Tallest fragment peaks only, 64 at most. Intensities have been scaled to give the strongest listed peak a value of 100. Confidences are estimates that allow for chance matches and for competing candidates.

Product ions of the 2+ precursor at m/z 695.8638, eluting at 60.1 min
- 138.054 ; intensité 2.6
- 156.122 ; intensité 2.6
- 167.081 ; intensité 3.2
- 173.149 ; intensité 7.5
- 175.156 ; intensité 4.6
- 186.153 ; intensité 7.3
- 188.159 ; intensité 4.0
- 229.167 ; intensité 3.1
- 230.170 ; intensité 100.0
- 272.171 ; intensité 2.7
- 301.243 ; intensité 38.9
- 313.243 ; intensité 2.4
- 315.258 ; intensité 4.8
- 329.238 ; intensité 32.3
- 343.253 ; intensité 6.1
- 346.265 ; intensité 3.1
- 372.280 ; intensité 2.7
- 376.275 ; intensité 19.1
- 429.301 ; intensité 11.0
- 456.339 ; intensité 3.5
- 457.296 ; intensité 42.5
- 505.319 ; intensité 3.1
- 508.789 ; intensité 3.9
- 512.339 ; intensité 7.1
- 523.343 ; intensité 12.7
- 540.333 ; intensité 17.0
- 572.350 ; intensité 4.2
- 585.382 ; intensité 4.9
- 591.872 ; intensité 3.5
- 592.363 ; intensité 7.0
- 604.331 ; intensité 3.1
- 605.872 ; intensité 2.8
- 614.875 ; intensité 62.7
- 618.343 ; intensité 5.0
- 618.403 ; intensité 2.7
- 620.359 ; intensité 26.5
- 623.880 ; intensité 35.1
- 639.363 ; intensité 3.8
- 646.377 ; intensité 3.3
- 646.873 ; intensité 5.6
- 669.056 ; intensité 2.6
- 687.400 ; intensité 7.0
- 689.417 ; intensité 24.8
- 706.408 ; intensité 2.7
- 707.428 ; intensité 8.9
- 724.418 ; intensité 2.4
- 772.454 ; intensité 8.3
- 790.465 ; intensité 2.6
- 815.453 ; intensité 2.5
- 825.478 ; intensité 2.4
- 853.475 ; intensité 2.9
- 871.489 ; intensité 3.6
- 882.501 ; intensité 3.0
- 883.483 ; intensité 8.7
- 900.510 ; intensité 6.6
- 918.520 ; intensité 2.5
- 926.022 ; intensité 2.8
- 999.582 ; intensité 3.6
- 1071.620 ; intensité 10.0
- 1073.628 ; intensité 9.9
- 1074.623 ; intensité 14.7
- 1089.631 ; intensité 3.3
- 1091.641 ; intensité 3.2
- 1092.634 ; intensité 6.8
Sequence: (tmt)-VQM(ox)PS(ph)FK(tmt)
Reliability: almost certain
Modified residues: a TMT 6/10/11-plex tag on the N-terminus, oxidation on M3, phosphorylation on S5 and a TMT 6/10/11-plex tag on K7
Elemental formula: C54[13C]8H102N11[15N]2O18PS
Bond coverage: 5 of 6
Protein's organism: Homo sapiens
Observed mass: 1389.713 Da
Ions assigned: 230.170 = cleaved tag; 301.243 = a1; 329.238 = b1; 376.275 = y1; 429.301 = a2; 457.296 = b2; 523.343 = y2; 540.333 = b3-CH4SO; 592.363 = y3-H3PO4; 604.331 = b3; 646.873 = p-H3PO4++; 689.417 = y4-H3PO4

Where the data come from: Origin (species): Homo sapiens. Sample conditions: material: biliary tract cancer cells; strain: KKU-100; time: 15 min; extract: Fe(III)-IMAC phosphopeptide enrichment. Enzyme: trypsin. Instrument used: Q Exactive.